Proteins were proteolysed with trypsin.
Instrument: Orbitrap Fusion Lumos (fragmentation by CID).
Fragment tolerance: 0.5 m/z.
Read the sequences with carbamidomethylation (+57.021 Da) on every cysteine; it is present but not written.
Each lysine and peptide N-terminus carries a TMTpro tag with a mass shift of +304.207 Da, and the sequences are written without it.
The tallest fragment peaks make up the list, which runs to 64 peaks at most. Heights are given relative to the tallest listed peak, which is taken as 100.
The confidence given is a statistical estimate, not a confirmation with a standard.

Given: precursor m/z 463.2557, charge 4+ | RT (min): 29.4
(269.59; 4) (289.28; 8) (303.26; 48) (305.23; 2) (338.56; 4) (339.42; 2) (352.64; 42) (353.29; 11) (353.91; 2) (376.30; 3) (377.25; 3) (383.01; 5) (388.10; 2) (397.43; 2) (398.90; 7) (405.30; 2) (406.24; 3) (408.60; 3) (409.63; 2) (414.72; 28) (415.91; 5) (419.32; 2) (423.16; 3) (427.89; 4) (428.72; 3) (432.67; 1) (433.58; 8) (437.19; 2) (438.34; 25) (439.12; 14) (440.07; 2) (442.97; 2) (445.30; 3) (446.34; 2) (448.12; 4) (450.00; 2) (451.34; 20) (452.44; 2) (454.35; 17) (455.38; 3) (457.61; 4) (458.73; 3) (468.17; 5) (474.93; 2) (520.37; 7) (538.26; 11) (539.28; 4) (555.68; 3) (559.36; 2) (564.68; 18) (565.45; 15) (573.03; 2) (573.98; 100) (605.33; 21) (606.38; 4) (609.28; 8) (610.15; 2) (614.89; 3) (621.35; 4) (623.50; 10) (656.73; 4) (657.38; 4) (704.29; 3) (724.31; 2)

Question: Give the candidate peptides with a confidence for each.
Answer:
#1 YHVPTHSDASK [99%]

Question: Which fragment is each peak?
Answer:
y8^2: 573.98
b2^2: 303.26
b3^2: 352.64
b8^3: 414.72
b9^3: 438.34
b2: 605.33
y1: 451.34
y8-18^2: 564.68
y2: 538.26
y9^2: 623.50
y3: 609.28
b1: 468.17
b2+i: 606.38
y2+i: 539.28
b9^2: 656.73
y5^2: 406.24
b3: 704.29
y1+i: 452.44
y3+i: 610.15